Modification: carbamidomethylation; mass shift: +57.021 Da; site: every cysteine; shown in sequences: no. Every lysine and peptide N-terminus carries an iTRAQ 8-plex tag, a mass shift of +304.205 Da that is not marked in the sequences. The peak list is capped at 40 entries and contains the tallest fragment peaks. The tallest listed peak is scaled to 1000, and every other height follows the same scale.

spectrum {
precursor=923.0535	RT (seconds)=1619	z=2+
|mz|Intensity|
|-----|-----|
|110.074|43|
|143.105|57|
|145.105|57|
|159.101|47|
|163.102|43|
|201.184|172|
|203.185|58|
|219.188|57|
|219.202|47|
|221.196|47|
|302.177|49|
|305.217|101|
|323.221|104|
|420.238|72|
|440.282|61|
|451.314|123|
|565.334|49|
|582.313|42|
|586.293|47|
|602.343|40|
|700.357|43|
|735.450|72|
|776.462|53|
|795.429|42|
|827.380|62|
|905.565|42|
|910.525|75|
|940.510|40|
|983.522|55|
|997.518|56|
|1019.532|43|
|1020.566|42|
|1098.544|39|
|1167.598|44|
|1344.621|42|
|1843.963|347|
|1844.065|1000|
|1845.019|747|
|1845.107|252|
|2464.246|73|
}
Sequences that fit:
1. YNMNLGLGLNK (90%)
Monoisotopic mass: 1844.0440 Da
Share of listed intensity explained: 7%
Backbone bonds with an ion: 4 of 10
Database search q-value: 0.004
Order taken from the database: Y1-N2, M3-L5, G6-G8, L9-N10
Assigned peaks:
440.282	a1
451.314	y1
582.313	b2
905.565	y6
1167.598	b8

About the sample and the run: Species: Arachis hypogaea. Recorded for this sample: run type: fraction series; material: shell; extract: high-pH reversed-phase peptide fraction; itraq channels: mixed treatment conditions. Cleavage enzyme: trypsin. The spectra were recorded on TripleTOF 5600.